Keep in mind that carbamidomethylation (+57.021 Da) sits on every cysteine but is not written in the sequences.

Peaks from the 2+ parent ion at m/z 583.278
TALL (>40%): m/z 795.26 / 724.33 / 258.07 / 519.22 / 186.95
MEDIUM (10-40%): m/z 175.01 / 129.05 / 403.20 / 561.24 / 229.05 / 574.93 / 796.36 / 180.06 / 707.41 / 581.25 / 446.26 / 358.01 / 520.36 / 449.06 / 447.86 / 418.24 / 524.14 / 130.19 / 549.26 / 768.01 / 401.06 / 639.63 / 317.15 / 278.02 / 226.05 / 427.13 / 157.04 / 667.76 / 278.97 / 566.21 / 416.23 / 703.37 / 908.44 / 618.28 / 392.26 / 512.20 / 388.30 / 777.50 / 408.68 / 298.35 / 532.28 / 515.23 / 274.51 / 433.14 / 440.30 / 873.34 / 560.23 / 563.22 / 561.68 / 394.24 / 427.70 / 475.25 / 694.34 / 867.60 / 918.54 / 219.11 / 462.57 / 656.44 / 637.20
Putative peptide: DAAIAYDEAAR (prob. 0.99)
Matched intensity: 33% | Bonds covered: 8 of 10 | From protein: Pathogenesis-related transcriptional factor and ERF (Tery_4536, Q10W58) | Taxon: Trichodesmium erythraeum | Observed mass: 1164.541 Da
Fragment ions:
795.26: y7
724.33: y6
258.07: b3
186.95: b2
175.01: y1
561.24: y5
229.05: y2-17
796.36: y7 13C
446.26: y4
317.15: y3
157.04: y1-18
908.44: y8

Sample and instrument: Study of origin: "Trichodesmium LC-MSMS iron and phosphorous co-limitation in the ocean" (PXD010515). Derived from Trichodesmium erythraeum IMS101. Recorded for this sample: strain: IMS101. Digestion enzyme: trypsin. Spectrometer: Orbitrap Fusion. Fragment m/z values are accurate only to about 0.5.